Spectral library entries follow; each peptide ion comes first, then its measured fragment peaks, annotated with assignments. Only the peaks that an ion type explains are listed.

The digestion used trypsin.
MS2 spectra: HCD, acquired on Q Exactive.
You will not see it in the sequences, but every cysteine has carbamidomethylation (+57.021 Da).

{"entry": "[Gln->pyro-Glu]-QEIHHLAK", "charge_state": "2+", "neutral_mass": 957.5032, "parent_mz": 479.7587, "ms2": [[86.096, 100, "imm L/I"], [110.071, 89, "imm H"], [84.081, 83, "imm K-17"], [129.102, 76, "y1-18"], [130.086, 68, "y1-17"], [147.112, 50, "y1"], [218.149, 26, "y2"], [628.284, 21, "b5"], [251.149, 21, "int IH"], [491.223, 20, "b4"], [600.288, 19, "a5"], [303.178, 19, "y5^2"], [223.155, 17, "int IH-28"], [468.292, 15, "y4"], [463.225, 14, "a4"], [84.044, 13, "a1"], [331.235, 11, "y3"], [102.055, 10, "imm E"], [605.351, 8, "y5"], [101.071, 8, "imm Q"], [275.125, 8, "int HH"], [101.107, 7, "imm K"], [314.643, 6, "b5^2"], [388.210, 6, "int IHH"], [741.370, 6, "b6"], [200.139, 6, "y2-18"], [322.187, 5, "int HLA"], [201.123, 5, "y2-17"]]}
How sure: very high

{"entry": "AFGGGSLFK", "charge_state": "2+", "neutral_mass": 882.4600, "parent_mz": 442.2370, "ms2": [[120.080, 100, "imm F"], [191.117, 55, "a2"], [86.096, 48, "imm L/I"], [294.179, 10, "y2"], [147.112, 8, "y1"], [129.101, 7, "y1-18"], [665.356, 7, "y7"], [219.111, 6, "b2"], [84.080, 5, "imm K-17"], [130.085, 4, "y1-17"], [177.101, 3, "int FG-28"], [259.102, 3, "int GGGS"], [276.169, 2, "y2-18"], [407.262, 2, "y3"], [205.095, 2, "int FG"]]}
How sure: very high

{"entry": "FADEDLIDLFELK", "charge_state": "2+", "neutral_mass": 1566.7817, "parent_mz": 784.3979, "ms2": [[120.081, 100, "imm F"], [191.118, 30, "a2"], [219.113, 17, "b2"], [245.077, 13, "int DE"], [360.103, 13, "int DED"], [334.140, 12, "b3"], [260.197, 10, "y2"], [371.229, 10, "y3-18"], [764.418, 9, "y6"], [147.112, 8, "y1"], [649.389, 7, "y5"], [877.501, 7, "y7"], [536.310, 7, "y4"], [129.102, 7, "y1-18"], [201.123, 7, "int DL-28"], [229.118, 7, "int DL"], [277.118, 6, "int FE"], [187.071, 6, "int AD"], [342.202, 6, "int DLI"], [130.086, 5, "y1-17"], [261.160, 5, "int LF"], [217.080, 5, "int DE-28"], [389.239, 5, "y3"], [159.076, 4, "int AD-28"], [505.230, 4, "int DLFE"], [390.200, 4, "int LFE"], [473.188, 4, "int DEDL"], [990.588, 3, "y8"], [376.189, 3, "int DLF"]]}
How sure: very high

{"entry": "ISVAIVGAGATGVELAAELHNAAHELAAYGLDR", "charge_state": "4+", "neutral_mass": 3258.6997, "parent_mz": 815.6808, "ms2": [[371.229, 100, "b4"], [387.187, 77, "int TGVE"], [282.181, 74, "b3-18"], [258.145, 64, "int SVA"], [1400.692, 48, "y13"], [961.477, 46, "y18^2"], [765.388, 41, "y7"], [878.465, 41, "y8"], [1144.579, 41, "y10"], [1215.608, 40, "y11"], [353.218, 40, "b4-18"], [1082.541, 39, "y20^2"], [1007.515, 37, "y9"], [1018.025, 34, "y19^2"], [300.191, 31, "b3"], [257.124, 30, "int NAA"], [926.455, 29, "y17^2 M+1"], [1160.585, 28, "y22^2"], [343.233, 28, "a4"], [694.344, 25, "y6"], [1286.642, 25, "y12"], [769.376, 25, "y14^2"], [284.196, 24, "int VAI"], [1211.122, 23, "y23^2"], [1537.742, 22, "y14"], [925.959, 22, "y17^2"], [825.919, 20, "y15^2"], [228.134, 20, "int VGA"], [623.312, 19, "y5"], [240.134, 18, "int SVA-18"], [230.114, 18, "int GAT"]]}
How sure: very high

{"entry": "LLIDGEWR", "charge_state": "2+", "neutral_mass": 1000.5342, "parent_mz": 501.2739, "ms2": [[86.096, 100, "imm L/I"], [199.181, 29, "a2"], [175.119, 19, "y1"], [227.175, 13, "b2"], [361.198, 11, "y2"], [159.092, 9, "imm W"], [662.286, 7, "y5"], [547.260, 7, "y4"], [775.380, 4, "y6"], [112.087, 2, "imm R-17"], [158.092, 2, "y1-17"], [84.044, 2, "imm E-18"]]}
How sure: very high

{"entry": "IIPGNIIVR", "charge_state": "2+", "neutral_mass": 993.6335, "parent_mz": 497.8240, "ms2": [[86.096, 100, "imm L/I"], [70.065, 66, "imm P"], [199.181, 49, "a2"], [768.473, 25, "y7"], [671.419, 22, "y6"], [384.740, 18, "y7^2"], [175.119, 16, "y1"], [269.125, 13, "int PGN"], [155.082, 12, "int PG"], [387.272, 12, "y3"], [614.400, 9, "y5"], [72.081, 9, "imm V"], [382.209, 8, "int IPGN"], [227.175, 8, "b2"], [127.087, 7, "int PG-28"], [500.355, 6, "y4"], [274.188, 5, "y2"], [376.229, 4, "y7-17^2"], [257.161, 2, "y2-17"], [751.448, 2, "y7-17"], [370.240, 2, "y3-17"], [158.092, 2, "y1-17"], [654.390, 2, "y6-17"], [495.292, 1, "b5"], [285.156, 1, "int GNI"], [112.087, 1, "imm R-17"]]}
How sure: very high